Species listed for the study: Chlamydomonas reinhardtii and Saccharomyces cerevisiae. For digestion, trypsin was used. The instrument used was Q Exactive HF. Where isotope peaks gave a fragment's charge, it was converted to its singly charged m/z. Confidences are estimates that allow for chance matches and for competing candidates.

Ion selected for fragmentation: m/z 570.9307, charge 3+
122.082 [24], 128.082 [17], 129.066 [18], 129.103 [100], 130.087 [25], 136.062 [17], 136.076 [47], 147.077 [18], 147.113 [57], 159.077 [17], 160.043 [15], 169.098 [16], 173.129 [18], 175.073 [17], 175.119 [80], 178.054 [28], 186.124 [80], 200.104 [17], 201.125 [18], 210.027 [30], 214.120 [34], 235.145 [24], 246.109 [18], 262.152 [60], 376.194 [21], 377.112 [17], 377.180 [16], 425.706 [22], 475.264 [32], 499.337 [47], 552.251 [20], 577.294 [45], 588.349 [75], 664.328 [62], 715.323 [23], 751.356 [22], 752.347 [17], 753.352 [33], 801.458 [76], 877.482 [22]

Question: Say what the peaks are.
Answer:
175.119 → y1
664.328 → y6
262.152 → y2
577.294 → y5
715.323 → b7
751.356 → y7
246.109 → b3
377.180 → y3

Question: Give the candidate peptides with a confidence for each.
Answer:
- SGTPDKESSASSSLDSR, very high, 99%

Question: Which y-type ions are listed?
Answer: y1, y2, y3, y5, y6 and y7.

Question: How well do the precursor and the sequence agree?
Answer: Calculated m/z: 570.9307; error: -0.1 ppm.

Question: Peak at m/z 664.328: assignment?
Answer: The ion at m/z 664.328 is y6, corresponding to the last 6 residues (SSLDSR), charge 1+.

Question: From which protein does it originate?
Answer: Probable 26S proteasome subunit YTA6 (YTA6, P40328, Saccharomyces cerevisiae), residues 422 to 438.